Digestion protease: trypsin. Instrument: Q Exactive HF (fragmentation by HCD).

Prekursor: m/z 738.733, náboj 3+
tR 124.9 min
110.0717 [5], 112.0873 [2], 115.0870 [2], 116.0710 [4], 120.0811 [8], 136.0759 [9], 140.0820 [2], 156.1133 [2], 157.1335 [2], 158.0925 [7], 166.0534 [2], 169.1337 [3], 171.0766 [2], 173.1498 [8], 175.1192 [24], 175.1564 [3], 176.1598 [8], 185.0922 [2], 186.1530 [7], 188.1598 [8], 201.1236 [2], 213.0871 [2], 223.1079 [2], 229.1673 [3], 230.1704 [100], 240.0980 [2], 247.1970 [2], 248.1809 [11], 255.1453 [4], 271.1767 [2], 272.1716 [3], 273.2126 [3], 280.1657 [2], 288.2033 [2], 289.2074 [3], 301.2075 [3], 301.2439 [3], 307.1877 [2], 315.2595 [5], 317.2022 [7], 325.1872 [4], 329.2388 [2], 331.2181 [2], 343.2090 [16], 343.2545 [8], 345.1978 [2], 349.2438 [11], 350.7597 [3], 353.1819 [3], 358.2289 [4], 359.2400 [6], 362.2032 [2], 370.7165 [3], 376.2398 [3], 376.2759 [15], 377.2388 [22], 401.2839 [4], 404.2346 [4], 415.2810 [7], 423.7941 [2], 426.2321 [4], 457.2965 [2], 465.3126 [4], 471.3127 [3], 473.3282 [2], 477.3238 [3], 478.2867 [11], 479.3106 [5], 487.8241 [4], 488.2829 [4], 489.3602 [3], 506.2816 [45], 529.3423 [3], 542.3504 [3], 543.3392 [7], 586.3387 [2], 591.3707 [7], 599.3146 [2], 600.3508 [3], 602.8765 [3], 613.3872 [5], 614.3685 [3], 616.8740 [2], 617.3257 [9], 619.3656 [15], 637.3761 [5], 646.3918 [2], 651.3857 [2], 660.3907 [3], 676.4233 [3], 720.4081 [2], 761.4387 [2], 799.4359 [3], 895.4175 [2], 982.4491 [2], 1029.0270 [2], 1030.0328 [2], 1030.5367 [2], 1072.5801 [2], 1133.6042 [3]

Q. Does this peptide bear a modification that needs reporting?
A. Yes, list a TMT 6/10/11-plex tag on the N-terminus and a TMT 6/10/11-plex tag on K2.

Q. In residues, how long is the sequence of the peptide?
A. It has 14 residues.

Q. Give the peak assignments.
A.
175.1192 → y1 +R
288.2033 → y2 +L
359.2400 → y3 +A
488.2829 → y4 +E
617.3257 → y5 +E
895.4175 → y7 +YD
982.4491 → y8 +S
343.2545 → b1 +[+229.1629]-L
350.7597 → b2^2 +K[+229.1629]
415.2810 → b3^2 +E
479.3106 → b4^2 +Q
543.3392 → b5^2 +Q
616.8740 → b6^2 +F
660.3907 → b7^2 +S
799.4359 → b9^2 +YD
158.0925 → y1-NH3
271.1767 → y2-NH3
599.3146 → y5-H2O
651.3857 → b7-H2O^2
315.2595 → a1
112.0873 → imm. R-NH3
120.0811 → imm. F
136.0759 → imm. Y
230.1704 → cleaved tag

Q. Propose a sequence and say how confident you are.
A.
#1 [+229.1629]-LK[+229.1629]EQQFSYDEEALR: 99%

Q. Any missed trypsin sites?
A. 1 altogether: after K2.

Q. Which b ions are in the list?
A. b1, b2, b3, b4, b5, b6, b7 and b9.

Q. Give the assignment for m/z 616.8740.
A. The signal at m/z 616.8740 is annotated b6^2: the first 6 residues (LKEQQF), charge 2+.